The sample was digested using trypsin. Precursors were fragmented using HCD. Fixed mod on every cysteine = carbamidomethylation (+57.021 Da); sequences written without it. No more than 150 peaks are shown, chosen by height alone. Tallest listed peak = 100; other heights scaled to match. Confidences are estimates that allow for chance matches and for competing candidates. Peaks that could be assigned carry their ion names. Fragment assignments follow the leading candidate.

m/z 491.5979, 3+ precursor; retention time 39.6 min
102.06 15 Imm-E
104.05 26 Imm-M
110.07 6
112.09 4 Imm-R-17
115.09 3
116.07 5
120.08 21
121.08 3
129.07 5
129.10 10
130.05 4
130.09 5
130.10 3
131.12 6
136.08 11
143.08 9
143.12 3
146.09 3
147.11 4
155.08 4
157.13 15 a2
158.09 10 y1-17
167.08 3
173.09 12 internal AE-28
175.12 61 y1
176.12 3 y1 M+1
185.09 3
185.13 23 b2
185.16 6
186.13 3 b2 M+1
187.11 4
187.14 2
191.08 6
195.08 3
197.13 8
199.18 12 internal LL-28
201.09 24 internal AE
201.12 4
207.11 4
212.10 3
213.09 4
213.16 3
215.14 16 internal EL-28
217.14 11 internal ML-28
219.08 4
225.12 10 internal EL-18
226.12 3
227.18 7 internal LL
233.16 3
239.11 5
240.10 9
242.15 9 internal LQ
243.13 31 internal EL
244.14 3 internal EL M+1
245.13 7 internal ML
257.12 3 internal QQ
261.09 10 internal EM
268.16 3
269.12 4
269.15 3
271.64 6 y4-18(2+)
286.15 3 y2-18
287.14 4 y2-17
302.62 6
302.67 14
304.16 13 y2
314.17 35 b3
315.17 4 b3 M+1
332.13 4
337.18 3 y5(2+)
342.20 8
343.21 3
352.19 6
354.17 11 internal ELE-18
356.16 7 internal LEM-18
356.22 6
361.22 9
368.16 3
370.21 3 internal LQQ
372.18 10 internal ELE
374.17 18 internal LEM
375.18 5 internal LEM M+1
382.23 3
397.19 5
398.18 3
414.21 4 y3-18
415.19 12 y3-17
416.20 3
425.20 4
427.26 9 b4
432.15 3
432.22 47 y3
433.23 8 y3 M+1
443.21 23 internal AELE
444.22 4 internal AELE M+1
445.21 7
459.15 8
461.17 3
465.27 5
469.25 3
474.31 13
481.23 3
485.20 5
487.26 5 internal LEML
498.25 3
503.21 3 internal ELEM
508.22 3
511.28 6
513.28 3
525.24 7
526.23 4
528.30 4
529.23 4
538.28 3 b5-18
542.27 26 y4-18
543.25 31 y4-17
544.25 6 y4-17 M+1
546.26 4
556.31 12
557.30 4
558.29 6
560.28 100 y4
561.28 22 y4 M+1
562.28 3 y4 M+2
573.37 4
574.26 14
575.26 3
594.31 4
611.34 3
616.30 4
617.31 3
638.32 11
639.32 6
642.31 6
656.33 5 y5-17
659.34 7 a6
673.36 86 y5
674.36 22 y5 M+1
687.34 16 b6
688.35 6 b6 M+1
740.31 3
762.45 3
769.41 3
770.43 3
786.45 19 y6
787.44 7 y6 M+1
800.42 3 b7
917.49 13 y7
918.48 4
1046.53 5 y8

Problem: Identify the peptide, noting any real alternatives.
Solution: IAELEMLLQQER (firm)

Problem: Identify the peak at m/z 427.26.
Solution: The ion b4 accounts for m/z 427.26: the first 4 residues (IAEL), charge 1+.